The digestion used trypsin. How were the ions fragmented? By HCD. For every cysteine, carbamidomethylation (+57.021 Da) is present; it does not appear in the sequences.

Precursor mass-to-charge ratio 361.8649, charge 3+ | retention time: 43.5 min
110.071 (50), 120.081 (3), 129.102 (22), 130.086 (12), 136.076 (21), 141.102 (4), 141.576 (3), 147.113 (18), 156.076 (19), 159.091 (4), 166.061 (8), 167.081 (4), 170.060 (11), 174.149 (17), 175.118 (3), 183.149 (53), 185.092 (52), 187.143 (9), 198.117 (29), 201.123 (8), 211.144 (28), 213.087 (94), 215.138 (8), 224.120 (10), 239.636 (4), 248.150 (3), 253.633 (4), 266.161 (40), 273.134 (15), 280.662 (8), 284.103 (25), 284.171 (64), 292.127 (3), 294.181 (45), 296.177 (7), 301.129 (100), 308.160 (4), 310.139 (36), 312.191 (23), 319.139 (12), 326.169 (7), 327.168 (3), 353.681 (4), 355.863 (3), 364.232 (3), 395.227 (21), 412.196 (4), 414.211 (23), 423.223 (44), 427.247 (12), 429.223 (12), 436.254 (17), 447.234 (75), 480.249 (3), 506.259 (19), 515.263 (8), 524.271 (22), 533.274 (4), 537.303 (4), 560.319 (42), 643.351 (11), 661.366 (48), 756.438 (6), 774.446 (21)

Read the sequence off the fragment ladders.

At charge 3+, a precursor m/z of 361.8649 gives a neutral mass of 1082.573 Da.

The y ladder begins at 19.018 (water plus a proton) and is read from the C-terminus:
y1 147.113: +128.095 = K
y2 284.171: +137.058 = H
y3 447.234: +163.063 = Y
y4 560.319: +113.085 = L/I
y5 661.366: +101.047 = T
y6 774.446: +113.080 = L/I
From the final y ion to the whole peptide (MH+): 309.13 = a gap that this step does not resolve

In the b series, reading runs from the N-terminus and begins at a proton (1.007):
b2 213.087: +212.080 = a mass that would fit D + P
b3 310.139: +97.052 = P
b4 423.223: +113.084 = L/I
b5 524.271: +101.048 = T

Result: <gap 212.080>PLTLYHK, incomplete where a mass is shown. Read L as L or I.

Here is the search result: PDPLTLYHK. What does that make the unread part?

- PD: calculated 212.080, observed 212.080
Calculated mass 1082.576 Da; observed 1082.573 Da.

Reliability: 0.99
Assignments:
ion	m/z
Imm-H	110.071
y1-H2O	129.102
y1-NH3	130.086
Imm-Y	136.076
y1	147.113
internal PL-CO	183.149
a2	185.092
internal LT-CO	187.143
internal PL	211.144
b2	213.087
internal LT	215.138
y3++	224.120
y2-H2O	266.161
internal YH-CO	273.134
y4++	280.662
y2	284.171
b3-H2O	292.127
internal PLT-H2O	294.181
internal YH	301.129
b3	310.139
internal PLT	312.191
internal DPL	326.169
precursor-H2O+++	355.863
a4	395.227
internal LYH	414.211
b4	423.223
y7-H2O++	427.247
y3-H2O	429.223
y7++	436.254
y3	447.234
b5-H2O	506.259
internal TLYH	515.263
b5	524.271
y4	560.319
y5-H2O	643.351
y5	661.366
y6-H2O	756.438
y6	774.446